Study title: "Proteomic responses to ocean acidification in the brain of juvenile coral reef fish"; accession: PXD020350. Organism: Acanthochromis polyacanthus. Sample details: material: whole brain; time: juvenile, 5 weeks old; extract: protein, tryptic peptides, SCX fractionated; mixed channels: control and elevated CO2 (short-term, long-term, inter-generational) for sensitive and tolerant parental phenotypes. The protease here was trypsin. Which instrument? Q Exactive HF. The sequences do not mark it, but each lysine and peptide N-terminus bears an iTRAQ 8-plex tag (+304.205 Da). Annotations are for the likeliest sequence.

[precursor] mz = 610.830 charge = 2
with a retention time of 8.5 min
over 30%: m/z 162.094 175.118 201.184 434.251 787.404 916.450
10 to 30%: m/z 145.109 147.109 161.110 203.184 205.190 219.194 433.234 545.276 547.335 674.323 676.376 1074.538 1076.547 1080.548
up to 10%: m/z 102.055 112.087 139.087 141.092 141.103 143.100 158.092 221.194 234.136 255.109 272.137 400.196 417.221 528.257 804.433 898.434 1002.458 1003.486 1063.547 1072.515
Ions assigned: 434.251 -> b1, 787.404 -> y6, 175.118 -> y1, 545.276 -> y4, 547.335 -> b2, 676.376 -> b3, 674.323 -> y5, 112.087 -> R-NH3 immonium, 272.137 -> y2-NH3, 804.433 -> b4, 158.092 -> y1-NH3, 102.055 -> E immonium, 417.221 -> y3, 400.196 -> y3-NH3, 528.257 -> y4-NH3
Candidate peptides:
- ELEQQNR (confidence 0.99)
Backbone bonds with an ion: 5 of 6
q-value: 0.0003